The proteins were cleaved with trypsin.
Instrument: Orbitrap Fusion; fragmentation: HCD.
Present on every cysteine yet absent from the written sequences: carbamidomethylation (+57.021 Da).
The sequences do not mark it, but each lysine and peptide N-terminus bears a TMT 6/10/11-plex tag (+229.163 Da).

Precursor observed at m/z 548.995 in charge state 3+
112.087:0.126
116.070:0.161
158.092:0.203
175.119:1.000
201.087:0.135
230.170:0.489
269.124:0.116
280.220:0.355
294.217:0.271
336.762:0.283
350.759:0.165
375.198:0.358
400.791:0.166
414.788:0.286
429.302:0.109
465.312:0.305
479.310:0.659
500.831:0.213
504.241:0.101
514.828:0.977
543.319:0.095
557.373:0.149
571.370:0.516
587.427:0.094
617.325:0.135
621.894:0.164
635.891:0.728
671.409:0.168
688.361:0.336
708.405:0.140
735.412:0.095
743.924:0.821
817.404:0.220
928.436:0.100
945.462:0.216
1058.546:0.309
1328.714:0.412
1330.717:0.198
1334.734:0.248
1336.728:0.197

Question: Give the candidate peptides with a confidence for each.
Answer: KIQEALEAER (confidence 99%)

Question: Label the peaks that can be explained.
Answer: 175.119: y1+; 514.828: b5++; 635.891: b7++; 479.310: b4++; 571.370: b6++; 230.170: cleaved tag; 375.198: y3+; 688.361: y6+; 1058.546: y9+; 414.788: b3++; 294.217: b1++; 817.404: y7+; 945.462: y8+; 158.092: y1-NH3+; 671.409: b8++; 350.759: b2++; 617.325: y5+; 201.087: int(EA); 112.087: imm(R-NH3); 504.241: y4+; 928.436: y8-NH3+; 543.319: p-NH3+++; 587.427: b1+

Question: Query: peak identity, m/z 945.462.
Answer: m/z 945.462 = y8+; the last 8 residues (QEALEAER), charge 1+.